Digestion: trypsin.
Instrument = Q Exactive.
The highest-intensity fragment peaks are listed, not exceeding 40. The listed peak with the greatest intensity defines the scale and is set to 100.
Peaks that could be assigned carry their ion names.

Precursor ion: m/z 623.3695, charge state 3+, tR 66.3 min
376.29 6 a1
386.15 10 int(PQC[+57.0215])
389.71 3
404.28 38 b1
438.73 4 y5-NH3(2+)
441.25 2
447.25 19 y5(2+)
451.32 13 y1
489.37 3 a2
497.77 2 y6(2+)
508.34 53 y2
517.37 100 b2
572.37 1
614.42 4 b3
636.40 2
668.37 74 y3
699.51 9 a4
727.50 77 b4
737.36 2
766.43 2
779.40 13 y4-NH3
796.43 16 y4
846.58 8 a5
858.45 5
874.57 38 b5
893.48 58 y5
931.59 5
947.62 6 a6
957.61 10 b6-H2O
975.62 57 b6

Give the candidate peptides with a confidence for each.
  [+304.2071]-VIPLFTPQC[+57.0215]GK[+304.2071] | confident

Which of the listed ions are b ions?
b1, b2, b3, b4, b5 and b6.

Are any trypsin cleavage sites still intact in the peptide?
Missed sites: 0.

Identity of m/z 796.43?
The ion at m/z 796.43 is y4, corresponding to the last 4 residues (QCGK), charge 1+.

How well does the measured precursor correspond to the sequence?
With a calculated m/z of 623.3702, the error comes to -1.1 ppm.